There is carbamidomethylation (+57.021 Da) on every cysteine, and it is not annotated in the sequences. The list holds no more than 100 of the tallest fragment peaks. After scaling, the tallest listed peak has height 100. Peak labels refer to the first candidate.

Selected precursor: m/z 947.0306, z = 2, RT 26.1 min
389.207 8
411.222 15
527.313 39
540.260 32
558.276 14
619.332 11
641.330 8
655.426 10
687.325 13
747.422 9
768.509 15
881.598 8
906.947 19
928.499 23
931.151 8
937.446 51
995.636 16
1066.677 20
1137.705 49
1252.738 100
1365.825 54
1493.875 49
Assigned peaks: 641.330 is b8, 655.426 is y6, 768.509 is y7, 881.598 is y8, 995.636 is y9, 1066.677 is y10, 1137.705 is y11, 1252.738 is y12, 1365.825 is y13, 1493.875 is y15
Candidates:
1. AGAAEGAIDAANILKPALAR: 90%
Formula: C82H141N25O26
Backbone bonds with an ion: 9 of 19
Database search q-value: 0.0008
Neutral mass: 1892.047 Da
Specificity: one end was not made by the enzyme
Order not fixed by the main ion series: A1-E5, G6-A7, K15-R20

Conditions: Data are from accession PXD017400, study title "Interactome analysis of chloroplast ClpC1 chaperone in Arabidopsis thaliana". The analysed material came from Arabidopsis thaliana. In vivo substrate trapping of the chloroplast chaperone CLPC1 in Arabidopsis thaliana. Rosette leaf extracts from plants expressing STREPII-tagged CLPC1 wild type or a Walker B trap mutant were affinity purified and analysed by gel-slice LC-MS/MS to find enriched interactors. Digestion: trypsin. Measured on Q Exactive.